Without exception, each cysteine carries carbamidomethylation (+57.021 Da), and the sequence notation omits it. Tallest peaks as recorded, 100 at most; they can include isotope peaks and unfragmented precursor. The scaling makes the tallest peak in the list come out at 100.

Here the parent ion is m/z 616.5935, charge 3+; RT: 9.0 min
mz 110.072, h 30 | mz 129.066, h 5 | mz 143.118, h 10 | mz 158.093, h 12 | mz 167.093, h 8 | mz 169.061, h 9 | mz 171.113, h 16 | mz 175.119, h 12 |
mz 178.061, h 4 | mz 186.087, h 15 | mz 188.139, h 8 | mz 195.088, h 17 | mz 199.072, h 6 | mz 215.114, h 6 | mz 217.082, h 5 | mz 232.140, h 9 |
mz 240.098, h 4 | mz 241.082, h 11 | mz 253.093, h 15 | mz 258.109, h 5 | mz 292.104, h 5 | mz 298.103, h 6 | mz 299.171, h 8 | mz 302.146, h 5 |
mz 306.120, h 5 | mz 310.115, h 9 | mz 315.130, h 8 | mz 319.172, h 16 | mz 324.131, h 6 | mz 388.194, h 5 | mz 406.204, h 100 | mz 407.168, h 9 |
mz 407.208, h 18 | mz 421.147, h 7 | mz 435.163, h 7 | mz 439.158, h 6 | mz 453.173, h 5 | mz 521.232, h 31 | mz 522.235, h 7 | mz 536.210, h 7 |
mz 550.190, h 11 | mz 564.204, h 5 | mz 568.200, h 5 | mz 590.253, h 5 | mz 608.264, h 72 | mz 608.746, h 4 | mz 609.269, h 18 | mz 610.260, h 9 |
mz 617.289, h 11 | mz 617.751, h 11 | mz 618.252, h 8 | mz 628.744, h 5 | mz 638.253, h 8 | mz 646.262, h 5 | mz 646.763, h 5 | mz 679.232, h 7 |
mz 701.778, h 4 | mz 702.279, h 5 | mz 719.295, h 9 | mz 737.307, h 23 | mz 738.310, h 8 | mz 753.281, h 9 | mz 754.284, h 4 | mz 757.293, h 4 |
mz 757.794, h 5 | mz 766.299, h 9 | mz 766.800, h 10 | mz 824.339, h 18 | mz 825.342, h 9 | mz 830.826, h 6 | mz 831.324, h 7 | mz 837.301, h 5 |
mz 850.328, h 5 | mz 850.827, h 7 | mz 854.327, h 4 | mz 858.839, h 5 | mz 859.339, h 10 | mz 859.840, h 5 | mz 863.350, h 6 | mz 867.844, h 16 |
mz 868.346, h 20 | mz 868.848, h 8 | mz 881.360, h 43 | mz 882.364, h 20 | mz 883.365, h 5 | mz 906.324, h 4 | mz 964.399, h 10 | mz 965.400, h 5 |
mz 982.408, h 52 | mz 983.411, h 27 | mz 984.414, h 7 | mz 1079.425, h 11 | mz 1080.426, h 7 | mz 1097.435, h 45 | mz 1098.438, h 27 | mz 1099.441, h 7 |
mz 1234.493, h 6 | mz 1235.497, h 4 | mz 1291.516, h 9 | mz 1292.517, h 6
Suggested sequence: LGQEEGHDTGSESDSSGR
Confidence: 0.99
Chemical formula: C70H110N24O35
Share of listed intensity explained: 83%
Backbone bonds with an ion: 16 of 17
Organism: Mus musculus
Precursor neutral mass: 1846.759 Da
Annotation: 110.072 immonium H; 143.118 a2; 158.093 y1-NH3; 167.093 int(GH-CO); 171.113 b2; 175.119 y1; 186.087 int(GQ); 195.088 int(GH); 199.072 int(DT-H2O); 215.114 y2-NH3; 217.082 int(DT); 232.140 y2; 240.098 int(QE-H2O); 253.093 int(HD); 258.109 int(QE); 299.171 b3; 302.146 y3-NH3; 306.120 int(EGH-H2O); 310.115 int(GHD); 315.130 int(GQE); 319.172 y3; 324.131 int(EGH); 388.194 y4-H2O; 406.204 y4; 407.208 y4 M+1; 439.158 int(EGHD); 453.173 int(EEGH); 521.232 y5; 522.235 y5 M+1; 590.253 y6-H2O; 608.264 y6; 608.746 y12-H2O²⁺; 609.269 y6 M+1; 646.262 y13²⁺; 646.763 y13²⁺ M+1; 701.778 y14-H2O²⁺; 702.279 y14-H2O²⁺ M+1; 719.295 y7-H2O; 737.307 y7; 738.310 y7 M+1; 766.299 y15-H2O²⁺; 766.800 y15-H2O²⁺ M+1; 824.339 y8; 825.342 y8 M+1; 830.826 y16-NH3²⁺; 831.324 y16-NH3²⁺ M+1; 858.839 y17-H2O²⁺; 859.339 y17-NH3²⁺; 859.840 y17-NH3²⁺ M+1; 863.350 y9-H2O; 867.844 y17²⁺; 868.346 y17²⁺ M+1; 868.848 y17²⁺ M+2; 881.360 y9; 882.364 y9 M+1; 883.365 y9 M+2; 964.399 y10-H2O; 965.400 y10-H2O M+1; 982.408 y10; 983.411 y10 M+1; 984.414 y10 M+2; 1079.425 y11-H2O; 1080.426 y11-H2O M+1; 1097.435 y11; 1098.438 y11 M+1; 1099.441 y11 M+2; 1234.493 y12; 1235.497 y12 M+1; 1291.516 y13; 1292.517 y13 M+1

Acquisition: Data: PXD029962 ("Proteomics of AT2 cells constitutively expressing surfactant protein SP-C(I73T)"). The sample derives from Mus musculus. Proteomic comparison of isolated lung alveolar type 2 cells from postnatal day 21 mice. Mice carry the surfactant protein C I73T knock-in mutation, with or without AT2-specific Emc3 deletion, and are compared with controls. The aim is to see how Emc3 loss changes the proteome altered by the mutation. Experimental condition: strain: C57BL/6J; material: isolated lung alveolar type 2 cells; genotype: wild type (WT/CreERT). Digest: trypsin. Which instrument and fragmentation? Q Exactive HF and HCD.